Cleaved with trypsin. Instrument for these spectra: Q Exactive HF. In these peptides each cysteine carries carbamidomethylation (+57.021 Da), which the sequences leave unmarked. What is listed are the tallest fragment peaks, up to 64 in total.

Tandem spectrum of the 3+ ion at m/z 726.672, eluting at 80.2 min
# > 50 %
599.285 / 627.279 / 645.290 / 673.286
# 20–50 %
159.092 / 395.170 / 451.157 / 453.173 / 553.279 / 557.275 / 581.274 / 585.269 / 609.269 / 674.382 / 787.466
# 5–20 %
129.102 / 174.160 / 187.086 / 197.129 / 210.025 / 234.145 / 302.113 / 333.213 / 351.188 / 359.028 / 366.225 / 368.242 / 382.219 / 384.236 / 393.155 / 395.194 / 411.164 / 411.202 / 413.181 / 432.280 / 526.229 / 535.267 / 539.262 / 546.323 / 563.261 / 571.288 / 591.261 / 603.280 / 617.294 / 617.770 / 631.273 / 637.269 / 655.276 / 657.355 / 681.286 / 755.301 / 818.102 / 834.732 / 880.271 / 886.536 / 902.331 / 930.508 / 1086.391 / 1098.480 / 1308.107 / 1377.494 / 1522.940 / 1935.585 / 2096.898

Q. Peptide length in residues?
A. Peptide length = 19 residues.

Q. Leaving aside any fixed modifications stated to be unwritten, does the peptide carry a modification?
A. Yes. On the peptide: cyclisation to pyroglutamate on the N-terminus and oxidation on M7.

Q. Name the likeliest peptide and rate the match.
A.
1. [Gln->pyro-Glu]-QIWDNDM[Oxidation]SDSTVLQNVVSK (prob. 0.99)

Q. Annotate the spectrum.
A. 129.10 = y1-H2O; 159.09 = W immonium; 197.13 = a2; 234.15 = y2; 333.21 = y3; 411.20 = b3; 432.28 = y4; 526.23 = b4; 546.32 = y5; 657.36 = y6-NH3; 674.38 = y6; 755.30 = b6; 787.47 = y7; 886.54 = y8; 902.33 = b7; 1086.39 = b9-H2O